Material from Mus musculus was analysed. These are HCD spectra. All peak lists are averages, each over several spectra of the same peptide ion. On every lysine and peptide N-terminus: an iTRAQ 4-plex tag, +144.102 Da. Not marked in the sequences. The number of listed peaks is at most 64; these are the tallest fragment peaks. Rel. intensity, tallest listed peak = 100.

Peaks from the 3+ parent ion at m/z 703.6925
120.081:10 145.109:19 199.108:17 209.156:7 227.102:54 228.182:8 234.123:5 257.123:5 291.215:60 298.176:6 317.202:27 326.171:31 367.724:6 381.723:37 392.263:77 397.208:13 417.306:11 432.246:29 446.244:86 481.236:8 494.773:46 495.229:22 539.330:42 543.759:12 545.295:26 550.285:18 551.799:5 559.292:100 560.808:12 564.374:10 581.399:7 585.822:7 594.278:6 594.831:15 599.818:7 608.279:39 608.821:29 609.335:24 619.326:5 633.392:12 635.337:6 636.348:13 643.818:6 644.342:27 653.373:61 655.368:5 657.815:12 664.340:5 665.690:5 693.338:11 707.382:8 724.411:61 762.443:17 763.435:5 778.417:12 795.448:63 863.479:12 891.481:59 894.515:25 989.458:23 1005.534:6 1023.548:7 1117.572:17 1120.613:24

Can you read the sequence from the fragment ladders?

Precursor m/z 703.6925 at 3+ works out to 2108.056 Da neutral mass.

From the C-terminus, the y series, with water plus one proton (19.018) as its origin:
y1 291.215: +272.197 = K(+144.10)
y2 392.263: +101.048 = T
y3 539.330: +147.067 = F
y4 653.373: +114.043 = N
y5 724.411: +71.038 = A
y6 795.448: +71.037 = A
y7 894.515: +99.067 = V
y9 1120.613: +226.098 = a gap that may be E + P (this step gives no order)
The gap from the last y ion to the whole peptide (MH+) is 988.45, which corresponds to a gap of unknown composition

b series, N-terminal end first, starting from the mass of a proton (1.007):
b1 417.306: +416.299 = K(+144.10) with the terminal +144.10
b2 564.374: +147.068 = F
b(n) 989.458: +425.084 = a gap of unknown composition

Result: KF[425.084 Da][226.098 Da]VAANFTK, incomplete where a mass is shown.

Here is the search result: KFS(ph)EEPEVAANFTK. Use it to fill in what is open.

- S(ph)EE: calculated 425.084, observed 425.084
- PE: calculated 226.095, observed 226.098
Peptide mass: 2108.056 Da (calculated).

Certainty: almost certain
Ions assigned:
291.215  y_1+
392.263  y_2+
539.330  y_3+
653.373  y_4+
724.411  y_5+
795.448  y_6+
894.515  y_7+
1120.613  y_9+
560.808  y_9++
417.306  b_1+
209.156  b_1++
564.374  b_2+
989.458  b_5+
495.229  b_5++
543.759  b_6++
608.279  b_7++
657.815  b_8++
693.338  b_9++
636.348  y_4-NH3+
707.382  y_5-NH3+
778.417  y_6-NH3+
551.799  y_9-H2O++
633.392  b_3-H3PO4+
317.202  b_3-H3PO4++
762.443  b_4-H3PO4+
381.723  b_4-H3PO4++
891.481  b_5-H3PO4+
446.244  b_5-H3PO4++
494.773  b_6-H3PO4++
1117.572  b_7-H3PO4+
559.292  b_7-H3PO4++
608.821  b_8-H3PO4++
644.342  b_9-H3PO4++
199.108  int EP-CO
227.102  int EP
257.123  int AAN
326.171  int PEV
397.208  int PEVA
120.081  immonium F
145.109  cleaved tag
763.435  b_4-H3PO4+ iso1